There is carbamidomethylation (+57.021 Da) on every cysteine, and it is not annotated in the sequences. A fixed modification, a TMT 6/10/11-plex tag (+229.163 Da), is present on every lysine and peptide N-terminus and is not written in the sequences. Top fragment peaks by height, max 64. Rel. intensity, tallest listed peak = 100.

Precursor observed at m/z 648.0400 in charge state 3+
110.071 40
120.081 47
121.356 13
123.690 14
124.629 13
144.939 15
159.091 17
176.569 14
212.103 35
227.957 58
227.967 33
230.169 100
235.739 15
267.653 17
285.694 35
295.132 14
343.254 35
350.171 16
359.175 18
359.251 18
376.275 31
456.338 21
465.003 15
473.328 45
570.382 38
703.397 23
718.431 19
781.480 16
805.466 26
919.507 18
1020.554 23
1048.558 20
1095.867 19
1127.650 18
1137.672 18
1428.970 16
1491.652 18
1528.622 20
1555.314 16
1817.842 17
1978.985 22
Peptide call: LLFDSNEIPNPPK, secure, 99%
Molecular formula: C84[13C]8H146N18[15N]2O25
Monoisotopic mass: 1941.0977 Da
Precursor error: +0.2 ppm
Share of listed intensity explained: 48%
Bond coverage: 10 of 12
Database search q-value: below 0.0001
Protein: DREF transcription factor (Dref, O96083)
Position in protein: 606-618
Protein's organism: Drosophila melanogaster
Observed mass: 1941.098 Da
Assignments:
immonium F	120.081
intact tag	230.169
y3++	285.694
b1	343.254
y1-NH3	359.251
y1	376.275
b2	456.338
y2	473.328
y3	570.382
b4	718.431
y5	781.480
b5	805.466
b6	919.507
a7	1020.554
b7	1048.558

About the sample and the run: Source species: Drosophila melanogaster. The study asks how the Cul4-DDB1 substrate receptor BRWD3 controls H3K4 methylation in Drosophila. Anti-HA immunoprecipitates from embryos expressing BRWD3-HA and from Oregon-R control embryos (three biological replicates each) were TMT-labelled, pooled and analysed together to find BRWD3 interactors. Experimental condition: material: embryos; time: 18-24 h after egg laying; extract: anti-HA immunoprecipitation; mixed conditions: BRWD3-HA IP and Oregon-R control IP, 3 replicates each. Digest: trypsin. Fragmentation was carried out by HCD, with Orbitrap Fusion as the instrument.